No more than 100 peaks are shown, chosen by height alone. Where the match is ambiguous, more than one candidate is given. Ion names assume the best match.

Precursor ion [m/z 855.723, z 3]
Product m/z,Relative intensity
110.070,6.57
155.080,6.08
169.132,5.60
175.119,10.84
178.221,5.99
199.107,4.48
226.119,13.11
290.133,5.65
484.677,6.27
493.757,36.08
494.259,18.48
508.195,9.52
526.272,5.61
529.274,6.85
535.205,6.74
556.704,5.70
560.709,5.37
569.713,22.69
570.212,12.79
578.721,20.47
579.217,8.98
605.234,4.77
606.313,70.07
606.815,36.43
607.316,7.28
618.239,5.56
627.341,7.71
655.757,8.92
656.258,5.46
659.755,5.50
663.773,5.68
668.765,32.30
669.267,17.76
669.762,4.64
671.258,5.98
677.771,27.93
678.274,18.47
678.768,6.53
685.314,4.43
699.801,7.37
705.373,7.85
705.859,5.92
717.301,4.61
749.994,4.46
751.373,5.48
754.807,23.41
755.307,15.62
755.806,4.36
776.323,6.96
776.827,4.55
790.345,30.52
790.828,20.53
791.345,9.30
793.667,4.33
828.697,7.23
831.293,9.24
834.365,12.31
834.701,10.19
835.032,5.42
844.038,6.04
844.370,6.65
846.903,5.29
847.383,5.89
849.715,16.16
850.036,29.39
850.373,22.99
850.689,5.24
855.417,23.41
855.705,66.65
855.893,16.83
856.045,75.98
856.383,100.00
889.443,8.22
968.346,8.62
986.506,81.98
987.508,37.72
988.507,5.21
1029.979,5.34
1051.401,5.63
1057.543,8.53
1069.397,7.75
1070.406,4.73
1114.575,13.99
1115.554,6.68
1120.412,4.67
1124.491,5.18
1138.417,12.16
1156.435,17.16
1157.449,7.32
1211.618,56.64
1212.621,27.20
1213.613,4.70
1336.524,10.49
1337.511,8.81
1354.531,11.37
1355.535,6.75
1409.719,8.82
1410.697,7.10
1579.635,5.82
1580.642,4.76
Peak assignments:
  175.119 y1 +R
  526.272 y4 +HVD
  889.443 y7 +VYT
  986.506 y8 +P
  493.757 y8 2+
  1057.543 y9 +A
  529.274 y9 2+
  1114.575 y10 +G
  1211.618 y11 +P
  606.313 y11 2+
  1409.719 y13 +PT
  705.373 y13 2+
  508.195 b4
  671.258 b5 +Y
  831.293 b6 +C[Carbamidomethyl]
  968.346 b7 +H
  484.677 b7 2+
  1069.397 b8 +T
  535.205 b8 2+
  1156.435 b9 +S
  578.721 b9 2+
  1354.531 b11 +PT
  677.771 b11 2+
  754.807 b13 2+ +PG
  1579.635 b14 +A
  1051.401 b8-H2O
  1138.417 b9-H2O
  569.713 b9-H2O 2+
  618.239 b10-H2O 2+
  1336.524 b11-H2O
  668.765 b11-H2O 2+
  717.301 b12-H2O 2+
  849.715 precursor-H2O 3+
  850.036 precursor-NH3 3+
  155.080 int(PG)
  199.107 int(PT)
  226.119 int(PGA)
  110.070 imm. H
  494.259 y8 2+ isotope
  570.212 b9-H2O 2+ isotope
  579.217 b9 2+ isotope
  606.815 y11 2+ isotope
  607.316 y11 2+ 2nd isotope
  669.267 b11-H2O 2+ isotope
  669.762 b11-H2O 2+ 2nd isotope
  678.274 b11 2+ isotope
  678.768 b11 2+ 2nd isotope
  755.307 b13 2+ isotope
  755.806 b13 2+ 2nd isotope
  850.373 precursor-NH3 3+ isotope
  987.508 y8 isotope
  988.507 y8 2nd isotope
  1070.406 b8 isotope
  1157.449 b9 isotope
  1212.621 y11 isotope
  1213.613 y11 2nd isotope
  1337.511 b11-H2O isotope
  1355.535 b11 isotope
  1580.642 b14 isotope
Interpretation: C[Pyro-carbamidomethyl]VQHYC[Carbamidomethyl]HTSPTPGAPVYTHVDR
ID confidence: likely

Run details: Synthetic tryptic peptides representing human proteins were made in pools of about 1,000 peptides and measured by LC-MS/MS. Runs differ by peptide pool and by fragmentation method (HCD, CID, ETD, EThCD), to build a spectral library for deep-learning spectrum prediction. Conditions of this sample: run type: standard; material: synthetic tryptic peptide pool. MS/MS on Orbitrap Fusion ETD, fragmentation by HCD. These are synthetic peptides, not a digest.